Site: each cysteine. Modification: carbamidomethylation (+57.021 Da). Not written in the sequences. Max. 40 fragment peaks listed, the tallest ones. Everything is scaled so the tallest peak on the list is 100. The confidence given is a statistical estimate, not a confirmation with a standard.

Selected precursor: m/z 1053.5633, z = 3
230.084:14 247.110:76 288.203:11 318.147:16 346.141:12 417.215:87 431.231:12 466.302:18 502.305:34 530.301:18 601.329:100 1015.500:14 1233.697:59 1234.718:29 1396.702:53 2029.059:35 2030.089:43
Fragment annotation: y2 at 288.203; y5 at 601.329; y9 at 1015.500; y14 at 1396.702; b2 at 247.110; b4 at 417.215; b5 at 530.301; b5-CH4SO at 466.302; a5 at 502.305; internal M(+15.99)LG at 318.147; internal M(+15.99)LGI at 431.231
Best match: VM(+15.99)LGIPAGLLSGLGRPVDPAAAAPTTDPSELR
Confidence in the match: 60%
Other contenders: n/a
Precursor neutral mass: 3157.668 Da

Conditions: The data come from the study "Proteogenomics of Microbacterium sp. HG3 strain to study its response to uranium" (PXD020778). The sample derives from Microbacterium sp. Sample conditions: strain: HG3. Digestion enzyme: trypsin. For these measurements the instrument was Q Exactive HF.